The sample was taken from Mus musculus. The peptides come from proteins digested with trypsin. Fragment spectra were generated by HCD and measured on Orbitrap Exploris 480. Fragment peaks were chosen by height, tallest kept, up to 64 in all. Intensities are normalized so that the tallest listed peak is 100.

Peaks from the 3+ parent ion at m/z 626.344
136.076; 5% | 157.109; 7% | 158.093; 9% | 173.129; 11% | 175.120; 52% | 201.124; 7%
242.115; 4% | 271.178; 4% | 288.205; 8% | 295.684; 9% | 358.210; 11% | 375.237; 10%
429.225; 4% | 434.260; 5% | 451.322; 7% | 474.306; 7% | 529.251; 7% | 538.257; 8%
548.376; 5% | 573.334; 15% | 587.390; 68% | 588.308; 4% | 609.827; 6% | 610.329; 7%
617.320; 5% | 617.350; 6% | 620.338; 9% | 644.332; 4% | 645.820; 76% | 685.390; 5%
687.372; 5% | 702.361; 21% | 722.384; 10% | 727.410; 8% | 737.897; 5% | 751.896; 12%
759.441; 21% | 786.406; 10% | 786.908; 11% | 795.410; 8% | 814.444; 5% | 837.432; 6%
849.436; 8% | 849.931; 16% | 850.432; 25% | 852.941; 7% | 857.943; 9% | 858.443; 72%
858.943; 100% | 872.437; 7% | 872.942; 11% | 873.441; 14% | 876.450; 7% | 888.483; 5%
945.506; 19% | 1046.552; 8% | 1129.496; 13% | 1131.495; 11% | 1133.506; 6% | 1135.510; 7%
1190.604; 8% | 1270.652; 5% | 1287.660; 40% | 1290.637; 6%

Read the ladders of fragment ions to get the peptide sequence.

A precursor at m/z 626.344 with charge 3+ means a neutral mass of 1876.010 Da.

y ladder, starting at 19.018 for water plus a proton, read from the C-terminus:
y1 175.120: +156.102 = R
y2 288.205: +113.085 = L/I
y3 375.237: +87.032 = S
y4 474.306: +99.069 = V
y5 587.390: +113.084 = L/I
y7 759.441: +172.051 = possibly D + G (order not shown)
y8 888.483: +129.042 = E
y9 945.506: +57.023 = G
y10 1046.552: +101.046 = T
y12 1190.604: +144.052 = possibly G + S (order not shown)
y13 1287.660: +97.056 = P
What is left from the last y ion to MH+: 589.36 = possibly E + R, or V + W, after taking off the terminal +304.21 (order not shown)

The b series is read from the N-terminus and starts from a proton (1.007):
b1 434.260: +433.253 = E with the terminal +304.21
b? 1290.637: +856.377 = unidentified residues

b 434.260 plus y 1287.660 differs from the neutral mass plus two protons by 156.10 = R

Together the steps give [+304.2071]-ERP[144.052]TGE[172.051]LVSLR, with each open stretch written as its mass. L stands for leucine or isoleucine, which have the same mass.

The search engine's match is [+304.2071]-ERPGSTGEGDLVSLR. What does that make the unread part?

144.052 = GS (calculated 144.053)
172.051 = GD (calculated 172.048)
The peptide's calculated mass is 1875.997 Da.

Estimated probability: 99%
Annotated peaks: 175.120 [y1]; 288.205 [y2]; 375.237 [y3]; 474.306 [y4]; 587.390 [y5]; 759.441 [y7]; 888.483 [y8]; 945.506 [y9]; 1046.552 [y10]; 1190.604 [y12]; 1287.660 [y13]; 644.332 [y13²⁺]; 722.384 [y14²⁺]; 434.260 [b1]; 295.684 [b2²⁺]; 588.308 [b9²⁺]; 1290.637 [b10]; 645.820 [b10²⁺]; 702.361 [b11²⁺]; 751.896 [b12²⁺]; 795.410 [b13²⁺]; 157.109 [y1-H2O]; 158.093 [y1-NH3]; 271.178 [y2-NH3]; 358.210 [y3-NH3]; 685.390 [y6-NH3]; 573.334 [b2-NH3]; 727.410 [b4-NH3]; 814.444 [b5-NH3]; 786.406 [b13-H2O²⁺]; 620.338 [p-H2O³⁺]; 173.129 [int. SL-CO]; 201.124 [int. SL]; 242.115 [int. PGS]; 786.908 [b13-H2O²⁺ iso1]